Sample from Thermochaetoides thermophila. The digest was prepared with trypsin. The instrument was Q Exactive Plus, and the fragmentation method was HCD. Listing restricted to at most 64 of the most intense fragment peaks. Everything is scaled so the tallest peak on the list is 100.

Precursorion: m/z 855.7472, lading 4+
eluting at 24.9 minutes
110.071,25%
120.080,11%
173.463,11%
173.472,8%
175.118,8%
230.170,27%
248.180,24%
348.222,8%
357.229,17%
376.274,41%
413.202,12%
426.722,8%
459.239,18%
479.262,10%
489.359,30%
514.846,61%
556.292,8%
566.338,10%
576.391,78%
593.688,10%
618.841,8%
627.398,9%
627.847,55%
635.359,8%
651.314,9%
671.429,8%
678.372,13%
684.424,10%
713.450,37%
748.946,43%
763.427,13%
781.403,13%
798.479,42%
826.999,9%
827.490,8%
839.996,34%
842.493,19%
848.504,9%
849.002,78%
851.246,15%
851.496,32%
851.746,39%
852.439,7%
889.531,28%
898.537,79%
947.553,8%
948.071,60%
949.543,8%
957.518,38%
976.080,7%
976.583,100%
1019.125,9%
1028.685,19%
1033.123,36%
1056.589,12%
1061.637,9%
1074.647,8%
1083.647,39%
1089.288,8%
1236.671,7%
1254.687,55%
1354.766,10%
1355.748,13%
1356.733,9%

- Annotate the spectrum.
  {"376.274": "y1", "489.359": "y2", "576.391": "y3", "713.450": "y4", "357.229": "y4^2", "842.493": "y5", "957.518": "y6", "479.262": "y6^2", "1056.589": "y7", "1254.687": "y9", "627.847": "y9^2", "678.372": "y10^2", "763.427": "y12^2", "671.429": "b4", "1028.685": "b5", "514.846": "b5^2", "627.398": "b8^2", "684.424": "b9^2", "748.946": "b10^2", "798.479": "b11^2", "849.002": "b12^2", "898.537": "b13^2", "948.071": "b14^2", "976.583": "b15^2", "1033.123": "b16^2", "1083.647": "b17^2", "348.222": "y4-H2O^2", "1236.671": "y9-H2O", "618.841": "y9-H2O^2", "839.996": "b12-H2O^2", "889.531": "b13-H2O^2", "1074.647": "b17-H2O^2", "851.246": "p-H2O^4", "851.496": "p-NH3^4", "413.202": "internal PTVD", "110.071": "imm. H", "230.170": "cleaved tag", "851.746": "p-NH3^4 iso1"}

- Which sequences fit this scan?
  1. [TMT6plex]-NITLK[TMT6plex]PGANEVTVVGLTPTVDEHSIK[TMT6plex] 0.99